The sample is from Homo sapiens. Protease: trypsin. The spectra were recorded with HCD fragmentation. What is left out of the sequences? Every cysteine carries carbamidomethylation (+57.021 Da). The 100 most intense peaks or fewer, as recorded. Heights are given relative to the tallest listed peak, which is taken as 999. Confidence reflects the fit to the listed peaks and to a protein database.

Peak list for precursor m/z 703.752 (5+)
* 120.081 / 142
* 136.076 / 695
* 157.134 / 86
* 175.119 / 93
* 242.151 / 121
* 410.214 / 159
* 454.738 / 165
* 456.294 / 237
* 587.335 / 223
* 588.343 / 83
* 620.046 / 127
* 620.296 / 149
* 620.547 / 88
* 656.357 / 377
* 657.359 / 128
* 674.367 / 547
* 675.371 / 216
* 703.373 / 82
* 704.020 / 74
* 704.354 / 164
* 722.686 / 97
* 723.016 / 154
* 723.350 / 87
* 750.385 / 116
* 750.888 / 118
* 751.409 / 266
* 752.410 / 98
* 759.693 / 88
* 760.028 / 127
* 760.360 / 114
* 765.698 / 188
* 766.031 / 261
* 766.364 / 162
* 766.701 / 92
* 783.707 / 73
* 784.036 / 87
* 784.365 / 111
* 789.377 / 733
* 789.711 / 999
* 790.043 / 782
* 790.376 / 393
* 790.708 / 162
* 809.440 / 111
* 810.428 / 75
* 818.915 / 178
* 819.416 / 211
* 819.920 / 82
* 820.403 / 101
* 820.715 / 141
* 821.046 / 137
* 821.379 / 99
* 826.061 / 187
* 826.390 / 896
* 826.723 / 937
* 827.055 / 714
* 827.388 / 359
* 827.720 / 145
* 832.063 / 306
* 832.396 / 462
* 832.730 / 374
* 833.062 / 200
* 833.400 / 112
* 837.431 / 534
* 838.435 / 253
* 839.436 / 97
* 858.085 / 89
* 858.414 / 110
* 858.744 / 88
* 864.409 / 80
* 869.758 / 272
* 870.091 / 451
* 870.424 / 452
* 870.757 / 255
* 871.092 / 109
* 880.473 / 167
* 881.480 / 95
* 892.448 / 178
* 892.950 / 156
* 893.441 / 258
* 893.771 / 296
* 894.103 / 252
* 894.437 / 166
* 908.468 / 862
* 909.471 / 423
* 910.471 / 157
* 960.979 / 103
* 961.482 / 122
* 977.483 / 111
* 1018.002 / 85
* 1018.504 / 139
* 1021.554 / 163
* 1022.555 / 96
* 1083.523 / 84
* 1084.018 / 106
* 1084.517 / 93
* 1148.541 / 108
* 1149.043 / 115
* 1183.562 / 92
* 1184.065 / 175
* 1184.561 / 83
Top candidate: RVSIMSYALQAEMNHFHSNRIYDYNSVIR [99%]
Modified residues: none
Theoretical neutral mass: 3513.7034 Da
From protein: Sorting nexin-9 (SNX9, Q9Y5X1)
Observed mass: 3513.724 Da
What each peak is: [(120.08, "F immonium"), (136.08, "Y immonium"), (175.12, "y1"), (242.15, "internal LQ"), (410.21, "b7-H2O++"), (454.74, "b8++"), (456.29, "b4"), (587.34, "b5"), (588.34, "b5 13C"), (656.36, "b6-H2O"), (657.36, "b6-H2O 13C"), (674.37, "b6"), (675.37, "b6 13C"), (722.69, "y17+++"), (723.02, "y17+++ 13C"), (723.35, "y17+++ 13C2"), (750.39, "y12++"), (750.89, "y12++ 13C"), (751.41, "y6"), (752.41, "y6 13C"), (765.70, "y18+++"), (766.03, "y18+++ 13C"), (766.36, "y18+++ 13C2"), (766.70, "y18+++ 13C3"), (789.38, "y19+++"), (789.71, "y19+++ 13C"), (790.04, "y19+++ 13C2"), (790.38, "y19+++ 13C3"), (809.44, "a7"), (818.92, "y13++"), (819.42, "b7-H2O"), (820.40, "b7-NH3"), (832.06, "y20+++"), (832.40, "y20+++ 13C"), (832.73, "y20+++ 13C2"), (833.06, "y20+++ 13C3"), (837.43, "b7"), (838.44, "b7 13C"), (839.44, "b7 13C2"), (869.76, "y21+++"), (870.09, "y21+++ 13C"), (870.42, "y21+++ 13C2"), (870.76, "y21+++ 13C3"), (880.47, "a8"), (881.48, "a8 13C"), (892.45, "y14++"), (892.95, "y14++ 13C"), (893.44, "y22+++"), (893.77, "y22+++ 13C"), (894.10, "y22+++ 13C2"), (894.44, "y22+++ 13C3"), (908.47, "b8"), (909.47, "b8 13C"), (910.47, "b8 13C2"), (960.98, "y15++"), (961.48, "y15++ 13C"), (1018.00, "y16++"), (1018.50, "y16++ 13C"), (1021.55, "b9"), (1022.56, "b9 13C"), (1083.52, "y17++"), (1084.02, "y17++ 13C"), (1084.52, "y17++ 13C2"), (1183.56, "y19++"), (1184.07, "y19++ 13C"), (1184.56, "y19++ 13C2")]